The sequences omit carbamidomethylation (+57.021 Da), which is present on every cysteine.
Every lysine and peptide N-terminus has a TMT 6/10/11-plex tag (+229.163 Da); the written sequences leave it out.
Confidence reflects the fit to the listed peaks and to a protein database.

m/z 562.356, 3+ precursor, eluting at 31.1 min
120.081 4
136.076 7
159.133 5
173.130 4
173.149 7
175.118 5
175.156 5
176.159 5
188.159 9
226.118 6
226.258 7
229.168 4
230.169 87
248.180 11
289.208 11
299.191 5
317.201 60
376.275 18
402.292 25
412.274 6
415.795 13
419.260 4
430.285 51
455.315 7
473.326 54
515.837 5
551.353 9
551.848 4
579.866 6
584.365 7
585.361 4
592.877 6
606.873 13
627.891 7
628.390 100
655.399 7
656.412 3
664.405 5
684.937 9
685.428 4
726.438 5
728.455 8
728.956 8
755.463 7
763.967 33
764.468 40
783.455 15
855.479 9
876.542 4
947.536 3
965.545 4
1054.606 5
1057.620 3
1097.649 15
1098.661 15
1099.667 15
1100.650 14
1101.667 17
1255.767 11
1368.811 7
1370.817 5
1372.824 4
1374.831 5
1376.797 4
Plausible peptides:
* SIPGAAEKPK 99%
PTMs: only the fixed ones
Chemical formula: C68[13C]12H136N15[15N]3O20
Calculated mass: 1684.0492 Da
Matched intensity: 62%
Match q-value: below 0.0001
Residues the ladder does not order: none
Interpreted peaks: 376.275 y(1); 473.326 y(2); 415.795 y(3)²⁺; 515.837 y(5)²⁺; 551.353 y(6)²⁺; 579.866 y(7)²⁺; 1255.767 y(8); 628.390 y(8)²⁺; 419.260 y(8)³⁺; 684.937 y(9)²⁺; 317.201 b(1); 430.285 b(2); 584.365 b(4); 655.399 b(5); 726.438 b(6); 855.479 b(7); 606.873 b(8)²⁺; 455.315 y(2)-H2O; 412.274 b(2)-H2O; 289.208 a(1); 402.292 a(2); 226.118 int(PGA); 783.455 int(PGAAEK); 230.169 whole tag

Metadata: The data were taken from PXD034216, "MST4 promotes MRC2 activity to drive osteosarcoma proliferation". The sample originates from Homo sapiens. Conditions of this sample: strain: SaOS-2; material: osteosarcoma cells; tmt mix: MST4 overexpression and empty vector control, three replicates each. The peptides come from proteins digested with trypsin. Fragmentation by HCD; spectra measured on Orbitrap Fusion.